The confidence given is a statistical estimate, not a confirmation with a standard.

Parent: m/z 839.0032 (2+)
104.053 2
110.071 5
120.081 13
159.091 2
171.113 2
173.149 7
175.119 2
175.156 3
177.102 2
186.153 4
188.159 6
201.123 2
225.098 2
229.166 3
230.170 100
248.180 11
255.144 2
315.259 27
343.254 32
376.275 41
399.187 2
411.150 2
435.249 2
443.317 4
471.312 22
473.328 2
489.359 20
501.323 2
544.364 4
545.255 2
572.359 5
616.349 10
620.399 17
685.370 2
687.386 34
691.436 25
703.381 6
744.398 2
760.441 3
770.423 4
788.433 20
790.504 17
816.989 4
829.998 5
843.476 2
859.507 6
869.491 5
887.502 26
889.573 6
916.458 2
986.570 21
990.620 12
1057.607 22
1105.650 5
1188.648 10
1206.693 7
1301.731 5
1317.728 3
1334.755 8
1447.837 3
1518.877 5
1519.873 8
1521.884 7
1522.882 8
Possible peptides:
#1 (tmt)-IQTDTVVAMLK(tmt): very strong, 99%
PTMs: a TMT 6/10/11-plex tag on the N-terminus and a TMT 6/10/11-plex tag on K11
Precursor error: -1.8 ppm
Source protein: Porphobilinogen deaminase (Hmbs, P22907)
Species: Mus musculus
Neutral mass: 1675.992 Da
Order not fixed by the main ion series: none
Assignments: 104.053 = immonium M, 171.113 = VA internal, 201.123 = TV internal, 230.170 = intact tag, 315.259 = a(1), 343.254 = b(1), 376.275 = y(1), 443.317 = a(2), 471.312 = b(2), 489.359 = y(2), 544.364 = a(3), 572.359 = b(3), 620.399 = y(3), 687.386 = b(4), 691.436 = y(4), 760.441 = a(5), 770.423 = b(5)-H2O, 788.433 = b(5), 790.504 = y(5), 829.998 = prec-H2O++, 859.507 = a(6), 869.491 = b(6)-H2O, 887.502 = b(6), 889.573 = y(6), 986.570 = b(7), 990.620 = y(7), 1057.607 = b(8), 1105.650 = y(8), 1188.648 = b(9), 1206.693 = y(9), 1301.731 = b(10), 1317.728 = y(10)-NH3, 1334.755 = y(10)

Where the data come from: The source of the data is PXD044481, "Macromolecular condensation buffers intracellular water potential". This one is from Mus musculus. Recorded for this sample: material: primary lung fibroblasts; tmt channels: control, hypoosmotic, hyperosmotic, low temperature, high temperature (duplicates) mixed in one run. The sample was digested using trypsin. Setup: Q Exactive, HCD.